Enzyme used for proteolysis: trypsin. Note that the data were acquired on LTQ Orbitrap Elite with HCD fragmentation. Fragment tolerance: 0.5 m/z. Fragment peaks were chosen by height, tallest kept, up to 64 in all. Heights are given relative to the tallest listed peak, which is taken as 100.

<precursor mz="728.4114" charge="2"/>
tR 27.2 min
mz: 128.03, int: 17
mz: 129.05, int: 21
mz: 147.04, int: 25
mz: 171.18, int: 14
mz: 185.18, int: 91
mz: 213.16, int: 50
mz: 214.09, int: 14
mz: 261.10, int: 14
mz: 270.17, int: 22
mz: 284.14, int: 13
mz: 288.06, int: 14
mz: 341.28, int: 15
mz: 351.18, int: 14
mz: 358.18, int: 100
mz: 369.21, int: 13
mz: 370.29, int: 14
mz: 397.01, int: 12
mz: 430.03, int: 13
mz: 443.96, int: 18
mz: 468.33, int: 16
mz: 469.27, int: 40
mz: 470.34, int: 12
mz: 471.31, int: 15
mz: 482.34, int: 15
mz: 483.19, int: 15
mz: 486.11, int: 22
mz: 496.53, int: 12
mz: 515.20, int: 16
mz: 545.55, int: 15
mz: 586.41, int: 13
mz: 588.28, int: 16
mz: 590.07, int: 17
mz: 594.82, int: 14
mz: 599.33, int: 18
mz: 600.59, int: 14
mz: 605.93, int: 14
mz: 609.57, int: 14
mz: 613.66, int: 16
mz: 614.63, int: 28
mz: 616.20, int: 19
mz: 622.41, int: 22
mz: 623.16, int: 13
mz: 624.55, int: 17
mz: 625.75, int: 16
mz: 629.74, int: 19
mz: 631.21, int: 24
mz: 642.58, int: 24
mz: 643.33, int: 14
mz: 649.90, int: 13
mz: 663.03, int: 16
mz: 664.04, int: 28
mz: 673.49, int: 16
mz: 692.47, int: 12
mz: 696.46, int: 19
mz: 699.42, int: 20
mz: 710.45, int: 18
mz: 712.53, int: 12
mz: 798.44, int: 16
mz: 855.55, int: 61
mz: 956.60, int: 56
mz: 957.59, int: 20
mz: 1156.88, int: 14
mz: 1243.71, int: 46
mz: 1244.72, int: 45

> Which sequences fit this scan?
LVSSLTGVNVQPNK
Match probability: 0.99

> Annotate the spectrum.
- y1-H2O, 129.05
- y1, 147.04
- a2, 185.18
- b2, 213.16
- y2, 261.10
- y3, 358.18
- b4-H2O, 369.21
- y4-H2O, 468.33
- y4-NH3, 469.27
- y4-NH3 isotope, 470.34
- b5-H2O, 482.34
- y4, 486.11
- y12++, 622.41
- y6, 699.42
- y7, 798.44
- y8, 855.55
- y9, 956.60
- y9 isotope, 957.59
- y11, 1156.88
- y12, 1243.71
- y12 isotope, 1244.72

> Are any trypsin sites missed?
It has none.

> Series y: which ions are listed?
y1, y2, y3, y4, y6, y7, y8, y9, y11 and y12.

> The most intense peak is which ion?
The ion observed at m/z 358.18 is y3. It represents the last 3 residues (PNK), charge 1+.

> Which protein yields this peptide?
2-isopropylmalate synthase (leuA, B8I1T7, Ruminiclostridium cellulolyticum), residues 272 to 285.